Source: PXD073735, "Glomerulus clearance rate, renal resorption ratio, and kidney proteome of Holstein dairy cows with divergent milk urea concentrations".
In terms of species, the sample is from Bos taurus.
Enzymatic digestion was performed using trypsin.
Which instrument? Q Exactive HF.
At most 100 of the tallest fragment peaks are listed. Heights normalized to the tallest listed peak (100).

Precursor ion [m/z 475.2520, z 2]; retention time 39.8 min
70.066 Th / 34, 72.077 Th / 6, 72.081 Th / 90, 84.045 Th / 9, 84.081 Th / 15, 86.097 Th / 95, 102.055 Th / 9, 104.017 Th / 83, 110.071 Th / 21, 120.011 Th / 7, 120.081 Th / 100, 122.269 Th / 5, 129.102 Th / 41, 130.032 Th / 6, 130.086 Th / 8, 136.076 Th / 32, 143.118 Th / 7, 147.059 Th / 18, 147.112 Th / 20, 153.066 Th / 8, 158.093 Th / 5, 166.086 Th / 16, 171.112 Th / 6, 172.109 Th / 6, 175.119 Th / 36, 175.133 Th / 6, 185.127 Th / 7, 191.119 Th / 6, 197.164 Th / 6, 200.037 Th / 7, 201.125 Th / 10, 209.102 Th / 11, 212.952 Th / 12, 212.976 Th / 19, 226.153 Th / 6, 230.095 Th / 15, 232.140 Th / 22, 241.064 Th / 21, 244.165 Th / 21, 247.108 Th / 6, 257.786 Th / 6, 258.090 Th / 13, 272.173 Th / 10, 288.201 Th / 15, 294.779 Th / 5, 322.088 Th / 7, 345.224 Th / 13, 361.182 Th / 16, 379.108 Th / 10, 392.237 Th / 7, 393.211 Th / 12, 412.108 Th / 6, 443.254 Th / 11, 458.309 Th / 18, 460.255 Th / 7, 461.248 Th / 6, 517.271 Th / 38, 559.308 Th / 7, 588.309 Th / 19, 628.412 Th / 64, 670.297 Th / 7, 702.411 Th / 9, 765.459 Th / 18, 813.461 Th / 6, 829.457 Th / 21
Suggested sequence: C[Propionamide]M[Oxidation]GLLIGR
Posterior probability: 0.99
Competing matches: nothing close
PTMs: propionamide on C1 and oxidation on M2
Chemical formula: C39H72N12O11S2
Error: +1.0 ppm
Cleavages seen: 6 of 7
Protein match: Alanine--glyoxylate aminotransferase 2, mitochondrial (AGXT2, Q17QF0)
Taxon: Bos taurus
Stretches of unproven order: C1-M2
Peak annotations: 86.10 is imm(L/I) | 147.06 is a1 | 158.09 is y1-NH3 | 175.12 is y1 | 232.14 is y2 | 258.09 is b2-CH4SO | 322.09 is b2 | 345.22 is y3 | 379.11 is b3 | 443.25 is p-CH4SO++ | 458.31 is y4 | 628.41 is y6